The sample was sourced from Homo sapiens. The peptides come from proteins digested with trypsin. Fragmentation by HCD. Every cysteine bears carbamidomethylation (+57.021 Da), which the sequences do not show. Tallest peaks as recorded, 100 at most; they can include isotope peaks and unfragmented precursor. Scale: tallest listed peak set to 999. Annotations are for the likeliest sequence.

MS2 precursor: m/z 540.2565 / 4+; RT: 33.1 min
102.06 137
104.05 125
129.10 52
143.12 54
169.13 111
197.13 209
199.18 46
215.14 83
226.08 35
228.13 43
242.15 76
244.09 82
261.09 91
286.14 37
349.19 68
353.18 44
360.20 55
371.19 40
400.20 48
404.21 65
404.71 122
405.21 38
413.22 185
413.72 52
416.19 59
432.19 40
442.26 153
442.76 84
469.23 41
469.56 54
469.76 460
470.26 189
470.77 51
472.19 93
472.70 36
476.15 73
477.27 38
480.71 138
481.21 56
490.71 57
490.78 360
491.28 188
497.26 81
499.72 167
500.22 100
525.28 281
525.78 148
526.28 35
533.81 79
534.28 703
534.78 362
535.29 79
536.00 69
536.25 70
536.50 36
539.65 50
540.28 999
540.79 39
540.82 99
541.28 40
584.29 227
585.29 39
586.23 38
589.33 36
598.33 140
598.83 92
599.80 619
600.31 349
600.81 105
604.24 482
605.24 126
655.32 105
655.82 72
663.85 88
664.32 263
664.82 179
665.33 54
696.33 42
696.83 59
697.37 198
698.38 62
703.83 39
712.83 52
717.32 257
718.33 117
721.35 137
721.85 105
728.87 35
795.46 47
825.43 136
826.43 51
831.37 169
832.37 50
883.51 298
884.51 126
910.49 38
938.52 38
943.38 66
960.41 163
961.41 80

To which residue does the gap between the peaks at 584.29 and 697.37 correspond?
A gap of 113.08 fits leucine or isoleucine (L/I), residue mass 113.08.

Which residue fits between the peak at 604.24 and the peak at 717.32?
A difference of 113.08 is observed; it matches leucine or isoleucine (L/I), residue mass 113.08.

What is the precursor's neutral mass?
The neutral mass is 2156.997 Da, from (m/z − 1.00728) × 4.

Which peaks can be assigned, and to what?
* 360.20 = y3
* 497.26 = y4
* 584.29 = y5
* 697.37 = y6
* 349.19 = y6++
* 825.43 = y7
* 413.22 = y7++
* 938.52 = y8
* 469.76 = y8++
* 534.28 = y9++
* 599.80 = y10++
* 400.20 = y10+++
* 664.32 = y11++
* 721.35 = y12++
* 432.19 = b3
* 604.24 = b5
* 717.32 = b6
* 831.37 = b7
* 416.19 = b7++
* 960.41 = b8
* 480.71 = b8++
* 404.21 = y7-H2O++
* 404.71 = y7-NH3++
* 525.28 = y9-H2O++
* 655.32 = y11-H2O++
* 712.83 = y12-NH3++
* 586.23 = b5-H2O
* 943.38 = b8-NH3
* 536.00 = prec-NH3++++
* 226.08 = int(NE-H2O)
* 228.13 = int(LN)
* 242.15 = int(IQ)
* 244.09 = int(NE)
* 261.09 = int(ME)
* 286.14 = int(GDL)
* 353.18 = int(EIQ-H2O)
* 371.19 = int(EIQ)
* 102.06 = Imm-E
* 104.05 = Imm-M
* 405.21 = y7-NH3++ 13C
* 413.72 = y7++ 13C
* 470.26 = y8++ 13C
* 470.77 = y8++ 13C2
* 481.21 = b8++ 13C
* 525.78 = y9-H2O++ 13C
* 526.28 = y9-H2O++ 13C2
* 534.78 = y9++ 13C
* 535.29 = y9++ 13C2
* 536.25 = prec-NH3++++ 13C
* 536.50 = prec-NH3++++ 13C2
* 585.29 = y5 13C
* 600.31 = y10++ 13C
* 600.81 = y10++ 13C2
* 605.24 = b5 13C
* 655.82 = y11-H2O++ 13C
* 664.82 = y11++ 13C
* 665.33 = y11++ 13C2
* 698.38 = y6 13C
* 718.33 = b6 13C
* 721.85 = y12++ 13C
* 826.43 = y7 13C
* 832.37 = b7 13C
* 961.41 = b8 13C

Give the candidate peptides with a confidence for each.
  [Carbamyl]-KMEGDLNEMEIQLSHANR: almost certain, 99%

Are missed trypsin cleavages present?
n = 1; after K1.